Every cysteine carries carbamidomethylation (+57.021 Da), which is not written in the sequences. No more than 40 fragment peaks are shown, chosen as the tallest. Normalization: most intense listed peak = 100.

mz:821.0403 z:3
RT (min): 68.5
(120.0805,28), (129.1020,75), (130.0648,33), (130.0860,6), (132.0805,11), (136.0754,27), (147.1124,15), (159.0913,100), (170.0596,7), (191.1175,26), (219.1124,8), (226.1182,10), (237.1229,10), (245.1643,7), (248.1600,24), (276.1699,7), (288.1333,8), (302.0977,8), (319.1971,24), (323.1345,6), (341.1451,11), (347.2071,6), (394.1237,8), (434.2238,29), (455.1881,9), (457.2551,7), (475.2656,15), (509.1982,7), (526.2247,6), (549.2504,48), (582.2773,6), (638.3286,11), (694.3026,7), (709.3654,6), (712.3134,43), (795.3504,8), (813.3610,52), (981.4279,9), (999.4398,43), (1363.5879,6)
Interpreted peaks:
147.1124	y1 +K
248.1600	y2 +T
319.1971	y3 +A
434.2238	y4 +D
549.2504	y5 +D
712.3134	y6 +Y
813.3610	y7 +T
999.4398	y8 +W
219.1124	b2 +AF
347.2071	b3 +K
475.2656	b4 +Q
638.3286	b5 +Y
709.3654	b6 +A
1363.5879	b13
129.1020	y1-H2O
130.0860	y1-NH3
694.3026	y6-H2O
795.3504	y7-H2O
981.4279	y8-H2O
457.2551	b4-H2O
191.1175	a2
276.1699	internal FK
288.1333	internal WT
302.0977	internal DDA
394.1237	internal YDD
120.0805	imm. F
136.0754	imm. Y
159.0913	imm. W
Possible identities:
* AFKQYANDN(-17.03)GVDGVWTYDDATK	very low
* AFKQYAN(-17.03)DNGVDGVWTYDDATK	very low
Observed mass: 2460.099 Da

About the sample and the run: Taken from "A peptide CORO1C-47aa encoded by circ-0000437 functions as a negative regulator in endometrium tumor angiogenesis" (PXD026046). The sample is from Homo sapiens. Proteins bound to the tagged peptide were pulled down from two endometrial cancer cell lines with anti-HA antibody and compared with IgG control pull-downs to find interaction partners. The sample: strain: HEC-1-B; material: cells; treatment: anti-HA immunoprecipitation. Digestion protease: trypsin. Mass spectrometer LTQ Orbitrap Elite, fragmentation HCD.